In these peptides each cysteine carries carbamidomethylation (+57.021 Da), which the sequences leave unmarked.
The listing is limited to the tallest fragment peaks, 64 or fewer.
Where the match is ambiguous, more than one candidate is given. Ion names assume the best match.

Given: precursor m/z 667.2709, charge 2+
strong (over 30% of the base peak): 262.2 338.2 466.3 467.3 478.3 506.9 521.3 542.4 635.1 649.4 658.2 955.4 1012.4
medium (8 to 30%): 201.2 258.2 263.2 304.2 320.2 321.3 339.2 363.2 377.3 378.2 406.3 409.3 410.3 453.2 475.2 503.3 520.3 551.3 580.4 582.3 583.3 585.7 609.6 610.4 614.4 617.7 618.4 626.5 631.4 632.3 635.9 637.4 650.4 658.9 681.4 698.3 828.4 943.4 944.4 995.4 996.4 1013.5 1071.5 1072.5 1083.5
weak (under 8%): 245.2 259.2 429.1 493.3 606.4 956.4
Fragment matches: 262.2: y2 +SR | 363.2: y3 +T | 551.3: y5 +GM | 698.3: y6 +M[Oxidation] | 955.4: y8 +PC | 478.3: y8^2 | 1012.4: y9 +G | 506.9: y9^2 | 1083.5: y10 +A | 542.4: y10^2 | 585.7: y11^2 +S | 1072.5: b10 | 245.2: y2-NH3 | 995.4: y9-NH3 | 304.2: b3-H2O | 943.4: a9 | 658.2: p-H2O^2 | 956.4: y8+i | 996.4: y9-NH3+i | 1013.5: y9+i
First choice: YSAGPCM[Oxidation]GMTSR, high
Mods: oxidation on M7
Theoretical neutral mass: 1332.5261 Da
Mass error: +0.9 ppm
Share of listed intensity explained: 39%
Bond coverage: 8 of 11
Termini: one end was not made by the enzyme
Order taken from the database: P5-C6, G8-M9, S11-R12

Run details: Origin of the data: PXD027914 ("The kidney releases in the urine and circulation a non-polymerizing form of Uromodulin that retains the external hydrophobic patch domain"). The sample material stems from Homo sapiens. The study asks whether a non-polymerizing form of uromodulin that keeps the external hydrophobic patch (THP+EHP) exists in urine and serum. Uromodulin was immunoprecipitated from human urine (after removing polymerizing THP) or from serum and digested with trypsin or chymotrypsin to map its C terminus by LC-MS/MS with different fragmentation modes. Sample conditions: method: Orbitrap Fusion Lumos, trypsin digest, CID. Cleaved with trypsin. The experiment used CID for fragmentation. Fragments were measured at unit resolution, so match them within 0.5 m/z.